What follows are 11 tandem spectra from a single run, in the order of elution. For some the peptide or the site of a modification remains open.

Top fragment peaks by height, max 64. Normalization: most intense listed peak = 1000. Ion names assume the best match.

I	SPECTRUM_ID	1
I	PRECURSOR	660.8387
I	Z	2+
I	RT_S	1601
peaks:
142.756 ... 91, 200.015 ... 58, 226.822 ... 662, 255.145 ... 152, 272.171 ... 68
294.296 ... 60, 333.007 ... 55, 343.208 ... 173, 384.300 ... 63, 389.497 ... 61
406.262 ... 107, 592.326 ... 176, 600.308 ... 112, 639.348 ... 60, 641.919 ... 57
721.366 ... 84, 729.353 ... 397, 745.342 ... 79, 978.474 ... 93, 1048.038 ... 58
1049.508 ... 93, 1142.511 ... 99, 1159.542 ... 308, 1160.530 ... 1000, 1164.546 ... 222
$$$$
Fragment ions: 272.171 is y2 +PR | 343.208 is y3 +A | 600.308 is y5 +QQ(+0.98) | 729.353 is y6 +E | 406.262 is b1 +(+304.21)-T | 592.326 is b3 +AD | 721.366 is b4 +E | 978.474 is b6 +QQ(+0.98) | 1049.508 is b7 +A | 255.145 is y2-NH3
Candidate peptides:
* (+304.21)-TADEQQ(+0.98)APR [moderate]
* (+304.21)-TADEQ(+0.98)QAPR [very weak]
The doubt is over which residue is modified.

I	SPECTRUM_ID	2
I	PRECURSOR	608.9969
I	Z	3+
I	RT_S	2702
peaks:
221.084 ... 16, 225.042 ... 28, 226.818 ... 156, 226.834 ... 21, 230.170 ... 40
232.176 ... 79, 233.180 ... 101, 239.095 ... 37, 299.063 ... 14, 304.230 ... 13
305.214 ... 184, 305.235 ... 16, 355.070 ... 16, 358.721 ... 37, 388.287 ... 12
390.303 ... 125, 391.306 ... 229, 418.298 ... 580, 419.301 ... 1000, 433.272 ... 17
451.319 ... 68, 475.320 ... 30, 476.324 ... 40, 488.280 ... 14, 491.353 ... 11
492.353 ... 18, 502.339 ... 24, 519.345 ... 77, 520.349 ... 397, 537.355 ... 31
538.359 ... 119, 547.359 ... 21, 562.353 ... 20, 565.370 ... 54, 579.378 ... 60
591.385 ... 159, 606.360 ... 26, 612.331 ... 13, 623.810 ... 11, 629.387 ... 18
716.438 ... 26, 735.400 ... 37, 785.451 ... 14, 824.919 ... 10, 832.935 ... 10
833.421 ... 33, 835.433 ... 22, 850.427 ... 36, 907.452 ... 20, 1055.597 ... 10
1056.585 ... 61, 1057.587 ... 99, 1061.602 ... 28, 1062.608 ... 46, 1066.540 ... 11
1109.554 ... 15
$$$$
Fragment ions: 451.319 is y1 +K(+304.21) | 579.378 is y2 +Q | 716.438 is y3 +H | 358.721 is y3^2 | 488.280 is y6^2 +GTT | 418.298 is b1 +(+304.21)-I | 475.320 is b2 +G | 606.360 is b3 +M | 735.400 is b4 +E | 850.427 is b5 +N(+0.98) | 907.452 is b6 +G | 1109.554 is b8 +TT | 623.810 is b9^2 +H | 562.353 is y2-NH3 | 390.303 is a1 | 305.214 is cleaved tag
Candidate peptides:
* (+304.21)-IGMEN(+0.98)GTTHQK(+304.21) [very strong]

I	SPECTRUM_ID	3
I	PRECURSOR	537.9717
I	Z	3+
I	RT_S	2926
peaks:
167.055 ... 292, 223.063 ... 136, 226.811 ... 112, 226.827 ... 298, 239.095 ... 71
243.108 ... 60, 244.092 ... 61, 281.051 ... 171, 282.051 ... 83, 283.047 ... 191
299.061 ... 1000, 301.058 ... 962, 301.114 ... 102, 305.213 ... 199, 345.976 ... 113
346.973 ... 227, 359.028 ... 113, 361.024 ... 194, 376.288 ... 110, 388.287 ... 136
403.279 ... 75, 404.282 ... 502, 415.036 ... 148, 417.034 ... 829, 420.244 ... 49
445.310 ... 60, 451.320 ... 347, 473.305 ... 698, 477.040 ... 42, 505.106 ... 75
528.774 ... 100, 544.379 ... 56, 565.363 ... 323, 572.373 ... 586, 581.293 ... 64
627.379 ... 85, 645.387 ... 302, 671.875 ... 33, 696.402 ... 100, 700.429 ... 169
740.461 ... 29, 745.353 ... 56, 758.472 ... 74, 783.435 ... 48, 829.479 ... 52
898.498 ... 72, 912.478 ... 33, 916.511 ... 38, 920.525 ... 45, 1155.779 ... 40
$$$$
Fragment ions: 451.320 is y1 +K(+304.21) | 565.363 is y2 +N | 696.402 is y3 +M | 783.435 is y4 +S | 912.478 is y5 +E | 473.305 is b2 +(+304.21)-PA | 572.373 is b3 +V | 700.429 is b4 +Q | 829.479 is b5 +E | 916.511 is b6 +S | 898.498 is b6-H2O | 445.310 is a2 | 544.379 is a3 | 305.213 is cleaved tag
Candidate peptides:
* (+304.21)-PAVQESMNK(+304.21) [very strong]

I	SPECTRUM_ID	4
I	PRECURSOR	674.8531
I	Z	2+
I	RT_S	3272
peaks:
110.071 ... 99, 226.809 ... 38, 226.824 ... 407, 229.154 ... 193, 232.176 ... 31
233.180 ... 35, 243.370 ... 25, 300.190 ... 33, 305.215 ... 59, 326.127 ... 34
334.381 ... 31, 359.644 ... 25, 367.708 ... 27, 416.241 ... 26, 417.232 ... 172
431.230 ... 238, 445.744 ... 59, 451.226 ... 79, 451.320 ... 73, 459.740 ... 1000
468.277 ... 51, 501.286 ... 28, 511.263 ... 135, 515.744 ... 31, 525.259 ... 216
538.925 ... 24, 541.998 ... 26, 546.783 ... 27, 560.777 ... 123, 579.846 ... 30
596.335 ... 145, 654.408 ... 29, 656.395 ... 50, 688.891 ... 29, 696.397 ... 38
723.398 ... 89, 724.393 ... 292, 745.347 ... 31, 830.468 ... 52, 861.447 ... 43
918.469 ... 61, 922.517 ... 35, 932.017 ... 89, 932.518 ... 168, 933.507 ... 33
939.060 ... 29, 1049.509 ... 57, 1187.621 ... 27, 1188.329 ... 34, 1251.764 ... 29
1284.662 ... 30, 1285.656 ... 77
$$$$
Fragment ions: 229.154 is y2 +PL | 300.190 is y3 +A | 431.230 is y4 +M | 468.277 is b1 +(+304.21)-Y | 596.335 is b2 +Q | 724.393 is b3 +Q | 861.447 is b4 +H | 918.469 is b5 +G | 459.740 is b5^2 | 1049.509 is b6 +M | 525.259 is b6^2 | 560.777 is b7^2 +A | 451.226 is b5-NH3^2 | 696.397 is a3 | 326.127 is internal HGM | 110.071 is imm H | 305.215 is cleaved tag
Candidate peptides:
* (+304.21)-YQQHGMAPL [very strong]

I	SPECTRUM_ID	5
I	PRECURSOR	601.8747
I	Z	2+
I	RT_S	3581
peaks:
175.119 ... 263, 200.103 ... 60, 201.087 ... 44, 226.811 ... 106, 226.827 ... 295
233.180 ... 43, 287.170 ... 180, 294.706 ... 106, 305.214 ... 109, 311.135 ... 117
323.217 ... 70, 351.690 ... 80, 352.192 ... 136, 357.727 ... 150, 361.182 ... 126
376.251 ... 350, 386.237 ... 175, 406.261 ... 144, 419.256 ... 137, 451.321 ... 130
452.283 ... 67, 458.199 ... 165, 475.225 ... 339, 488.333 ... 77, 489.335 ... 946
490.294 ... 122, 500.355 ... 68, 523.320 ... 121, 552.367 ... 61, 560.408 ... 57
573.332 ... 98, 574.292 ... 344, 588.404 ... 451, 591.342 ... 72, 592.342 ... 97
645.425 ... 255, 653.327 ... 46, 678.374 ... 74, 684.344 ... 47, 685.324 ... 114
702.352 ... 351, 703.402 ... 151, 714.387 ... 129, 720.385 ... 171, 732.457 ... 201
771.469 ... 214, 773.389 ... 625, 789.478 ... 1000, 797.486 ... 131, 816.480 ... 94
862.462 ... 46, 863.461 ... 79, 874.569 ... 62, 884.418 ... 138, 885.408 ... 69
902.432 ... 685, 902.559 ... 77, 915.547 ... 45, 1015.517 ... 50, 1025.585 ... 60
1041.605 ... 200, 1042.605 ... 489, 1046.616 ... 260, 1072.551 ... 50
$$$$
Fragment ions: 175.119 is y1 +R | 500.355 is y4 +IVI | 797.486 is y7 +PAQ(+0.98) | 406.261 is b1 +(+304.21)-T | 703.402 is b4 +PAQ(+0.98) | 816.480 is b5 +I | 915.547 is b6 +V | 305.214 is cleaved tag
Candidate peptides:
* (+304.21)-TPAQ(+0.98)IVIR [moderate]

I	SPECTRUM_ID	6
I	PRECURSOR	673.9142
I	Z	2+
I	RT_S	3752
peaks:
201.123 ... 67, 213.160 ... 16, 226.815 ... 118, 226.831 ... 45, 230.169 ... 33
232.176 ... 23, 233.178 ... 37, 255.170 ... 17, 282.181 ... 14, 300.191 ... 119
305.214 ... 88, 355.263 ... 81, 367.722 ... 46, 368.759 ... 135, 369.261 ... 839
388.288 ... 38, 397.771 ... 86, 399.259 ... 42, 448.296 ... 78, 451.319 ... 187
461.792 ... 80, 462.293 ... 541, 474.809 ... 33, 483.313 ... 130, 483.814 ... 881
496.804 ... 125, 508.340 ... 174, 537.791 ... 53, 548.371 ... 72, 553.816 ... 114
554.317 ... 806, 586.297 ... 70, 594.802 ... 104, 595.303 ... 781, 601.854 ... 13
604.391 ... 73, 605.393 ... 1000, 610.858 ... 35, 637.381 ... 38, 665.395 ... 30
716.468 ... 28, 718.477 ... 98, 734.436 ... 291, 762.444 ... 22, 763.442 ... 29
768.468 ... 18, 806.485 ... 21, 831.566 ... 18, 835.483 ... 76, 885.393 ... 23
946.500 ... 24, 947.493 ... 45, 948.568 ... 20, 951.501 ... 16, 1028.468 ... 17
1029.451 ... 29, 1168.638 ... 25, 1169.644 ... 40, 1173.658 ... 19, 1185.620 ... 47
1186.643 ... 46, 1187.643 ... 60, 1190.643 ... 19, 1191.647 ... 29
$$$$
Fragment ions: 451.319 is y1 +K(+304.21) | 508.340 is y2 +G | 637.381 is y3 +E | 734.436 is y4 +P | 835.483 is y5 +T | 948.568 is y6 +L | 201.123 is b2 +SL | 300.191 is b3 +V | 399.259 is b4 +V | 282.181 is b3-H2O | 665.395 is parent-NH3^2 | 305.214 is cleaved tag
Candidate peptides:
* SLVVLTPEGK(+304.21) [strong]

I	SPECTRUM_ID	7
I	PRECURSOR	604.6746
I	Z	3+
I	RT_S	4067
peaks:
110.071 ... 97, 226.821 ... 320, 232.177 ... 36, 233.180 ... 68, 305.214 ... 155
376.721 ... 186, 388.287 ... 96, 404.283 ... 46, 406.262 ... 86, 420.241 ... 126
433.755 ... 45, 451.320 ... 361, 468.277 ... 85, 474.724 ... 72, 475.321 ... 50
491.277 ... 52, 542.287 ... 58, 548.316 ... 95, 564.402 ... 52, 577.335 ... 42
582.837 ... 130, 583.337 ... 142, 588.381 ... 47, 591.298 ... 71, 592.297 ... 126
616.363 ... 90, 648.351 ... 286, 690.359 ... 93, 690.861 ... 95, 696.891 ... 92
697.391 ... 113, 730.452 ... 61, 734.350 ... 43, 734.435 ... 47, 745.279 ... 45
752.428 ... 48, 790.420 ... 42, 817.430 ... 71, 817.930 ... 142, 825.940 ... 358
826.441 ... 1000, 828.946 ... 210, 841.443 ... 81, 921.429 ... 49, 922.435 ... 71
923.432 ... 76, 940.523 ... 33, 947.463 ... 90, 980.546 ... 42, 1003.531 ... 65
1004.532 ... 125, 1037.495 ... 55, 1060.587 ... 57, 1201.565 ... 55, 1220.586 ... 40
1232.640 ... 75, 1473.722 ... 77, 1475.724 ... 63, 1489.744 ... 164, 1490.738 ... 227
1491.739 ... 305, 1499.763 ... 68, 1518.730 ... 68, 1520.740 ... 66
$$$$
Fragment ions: none made
Candidate peptides: no reliable match

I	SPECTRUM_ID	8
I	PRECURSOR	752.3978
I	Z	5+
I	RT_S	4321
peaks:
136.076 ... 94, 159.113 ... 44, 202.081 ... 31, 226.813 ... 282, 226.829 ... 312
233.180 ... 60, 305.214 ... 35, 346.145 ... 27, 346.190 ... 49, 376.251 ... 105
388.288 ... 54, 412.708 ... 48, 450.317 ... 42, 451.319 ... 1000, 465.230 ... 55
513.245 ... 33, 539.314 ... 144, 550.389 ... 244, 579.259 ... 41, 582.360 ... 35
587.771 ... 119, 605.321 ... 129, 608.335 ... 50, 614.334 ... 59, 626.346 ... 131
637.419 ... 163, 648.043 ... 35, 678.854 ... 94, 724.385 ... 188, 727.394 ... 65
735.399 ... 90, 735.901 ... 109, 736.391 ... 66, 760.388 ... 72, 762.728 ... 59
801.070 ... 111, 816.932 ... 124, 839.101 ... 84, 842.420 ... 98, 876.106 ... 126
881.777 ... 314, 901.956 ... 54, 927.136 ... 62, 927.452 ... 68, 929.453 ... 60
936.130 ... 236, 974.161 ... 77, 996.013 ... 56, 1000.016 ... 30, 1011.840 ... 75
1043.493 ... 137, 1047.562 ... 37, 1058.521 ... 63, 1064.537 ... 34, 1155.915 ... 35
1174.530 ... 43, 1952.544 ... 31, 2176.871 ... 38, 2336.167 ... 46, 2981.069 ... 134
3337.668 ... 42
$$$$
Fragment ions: 451.319 is y1 +K(+304.21) | 550.389 is y2 +V | 637.419 is y3 +S | 376.251 is b1 +(+304.21)-A | 539.314 is b2 +Y | 626.346 is b3 +S | 727.394 is b4 +T | 842.420 is b5 +D | 929.453 is b6 +S | 1043.493 is b7 +N | 1174.530 is b8 +M | 762.728 is b16^3 | 801.070 is b17^3 +D | 881.777 is b19^3 +LE | 936.130 is b20^3 +Y | 1011.840 is b22^3 +LN | 608.335 is b3-H2O | 202.081 is internal SN | 136.076 is imm Y | 305.214 is cleaved tag
Candidate peptides:
* (+304.21)-AYSTDSNMLGATHEAK(+304.21)DLEYLNSSVK(+304.21) at M+1 [very strong]

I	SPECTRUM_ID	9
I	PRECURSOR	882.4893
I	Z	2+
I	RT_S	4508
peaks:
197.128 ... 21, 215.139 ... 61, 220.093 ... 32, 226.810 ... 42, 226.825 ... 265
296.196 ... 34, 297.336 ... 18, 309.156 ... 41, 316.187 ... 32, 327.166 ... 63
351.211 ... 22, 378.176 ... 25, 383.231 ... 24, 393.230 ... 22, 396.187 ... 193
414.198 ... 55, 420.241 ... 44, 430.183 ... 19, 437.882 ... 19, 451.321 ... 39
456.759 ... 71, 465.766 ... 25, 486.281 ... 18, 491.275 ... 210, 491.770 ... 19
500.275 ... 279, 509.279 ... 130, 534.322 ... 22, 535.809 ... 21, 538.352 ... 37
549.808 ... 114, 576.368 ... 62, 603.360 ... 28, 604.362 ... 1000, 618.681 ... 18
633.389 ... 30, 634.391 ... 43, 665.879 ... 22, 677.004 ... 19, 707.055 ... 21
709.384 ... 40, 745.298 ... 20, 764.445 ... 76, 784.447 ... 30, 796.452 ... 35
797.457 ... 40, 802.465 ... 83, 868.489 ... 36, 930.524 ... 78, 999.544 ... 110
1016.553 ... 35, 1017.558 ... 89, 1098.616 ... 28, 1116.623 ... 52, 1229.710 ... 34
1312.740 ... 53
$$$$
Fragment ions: 220.093 is y2 +SN | 420.241 is b1 +(+304.21)-D | 491.275 is b2 +A | 604.362 is b3 +I | 802.465 is b5 +PT | 930.524 is b6 +Q | 1017.558 is b7 +S | 1116.623 is b8 +V | 1229.710 is b9 +L | 784.447 is b5-H2O | 999.544 is b7-H2O | 1098.616 is b8-H2O | 1312.740 is b10-H2O | 576.368 is a3 | 197.128 is internal LT-H2O | 215.139 is internal LT | 309.156 is internal PTQ-H2O | 316.187 is internal TIT | 327.166 is internal PTQ | 383.231 is internal AIPT | 414.198 is internal PTQS
Candidate peptides:
* (+304.21)-DAIPTQSVLTITSN [very strong]

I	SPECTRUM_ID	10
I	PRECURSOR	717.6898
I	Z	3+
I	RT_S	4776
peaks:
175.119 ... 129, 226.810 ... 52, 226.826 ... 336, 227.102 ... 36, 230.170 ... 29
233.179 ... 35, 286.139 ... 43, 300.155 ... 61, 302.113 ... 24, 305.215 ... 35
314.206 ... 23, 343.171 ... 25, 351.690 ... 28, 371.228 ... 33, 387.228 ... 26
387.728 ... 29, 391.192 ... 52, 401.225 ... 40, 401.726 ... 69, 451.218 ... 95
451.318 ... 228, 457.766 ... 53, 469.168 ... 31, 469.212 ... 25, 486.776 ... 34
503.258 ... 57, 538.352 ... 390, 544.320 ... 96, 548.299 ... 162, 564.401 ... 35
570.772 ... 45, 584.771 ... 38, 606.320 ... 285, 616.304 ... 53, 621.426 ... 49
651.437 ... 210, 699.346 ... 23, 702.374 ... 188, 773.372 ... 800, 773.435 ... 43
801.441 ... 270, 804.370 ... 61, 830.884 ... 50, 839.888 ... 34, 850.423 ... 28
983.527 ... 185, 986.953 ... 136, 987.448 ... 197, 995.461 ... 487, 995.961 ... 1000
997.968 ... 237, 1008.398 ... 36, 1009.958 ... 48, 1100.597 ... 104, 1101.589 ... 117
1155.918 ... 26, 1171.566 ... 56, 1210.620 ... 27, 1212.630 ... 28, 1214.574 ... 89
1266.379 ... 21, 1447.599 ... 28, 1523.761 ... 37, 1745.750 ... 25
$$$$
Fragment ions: 175.119 is y1 +R | 544.320 is y5 | 983.527 is y9 | 616.304 is y11^2 +PE(+21.98) | 773.372 is y13^2 +WQ | 830.884 is y14^2 +D | 606.320 is b2 +(+304.21)-WD | 343.171 is y3-NH3 | 1214.574 is y11-NH3 | 305.215 is cleaved tag
Candidate peptides:
* (+304.21)-WDWQPEPVNEALNAR + a sodium ion in place of a proton (+21.982 Da) (site open) [weak]

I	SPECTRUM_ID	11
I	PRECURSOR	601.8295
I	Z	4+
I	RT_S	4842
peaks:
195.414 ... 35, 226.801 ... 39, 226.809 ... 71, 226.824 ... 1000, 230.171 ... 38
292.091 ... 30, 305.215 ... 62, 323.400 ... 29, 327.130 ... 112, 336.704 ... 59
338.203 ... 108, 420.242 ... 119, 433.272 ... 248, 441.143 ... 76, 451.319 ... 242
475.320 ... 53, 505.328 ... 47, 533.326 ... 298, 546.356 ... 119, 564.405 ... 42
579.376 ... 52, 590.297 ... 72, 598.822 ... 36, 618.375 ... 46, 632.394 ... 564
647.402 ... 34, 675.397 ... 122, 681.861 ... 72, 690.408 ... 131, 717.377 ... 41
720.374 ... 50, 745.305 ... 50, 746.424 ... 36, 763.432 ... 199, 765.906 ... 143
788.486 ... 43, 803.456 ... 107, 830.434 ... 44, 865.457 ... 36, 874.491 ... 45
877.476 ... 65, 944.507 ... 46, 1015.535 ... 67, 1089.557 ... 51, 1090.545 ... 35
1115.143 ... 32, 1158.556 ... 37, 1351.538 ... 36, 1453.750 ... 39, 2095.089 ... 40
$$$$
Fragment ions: 451.319 is y1 +K(+304.21) | 579.376 is y2 +Q | 681.861 is y9^2 | 717.377 is y10^2 +A | 765.906 is y11^2 +P | 865.457 is y14^2 +AGA | 433.272 is b1 +(+304.21)-Q | 546.356 is b2 +I | 675.397 is b3 +E | 803.456 is b5 +AG | 874.491 is b6 +A | 647.402 is a3 | 305.215 is cleaved tag
Candidate peptides:
* (+304.21)-QIEAGAPADLFISADQK(+304.21), carrying a sodium ion in place of a proton (+21.982 Da) at an undetermined site [strong]

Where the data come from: Protease: trypsin. Spectra were acquired on Orbitrap Fusion Lumos.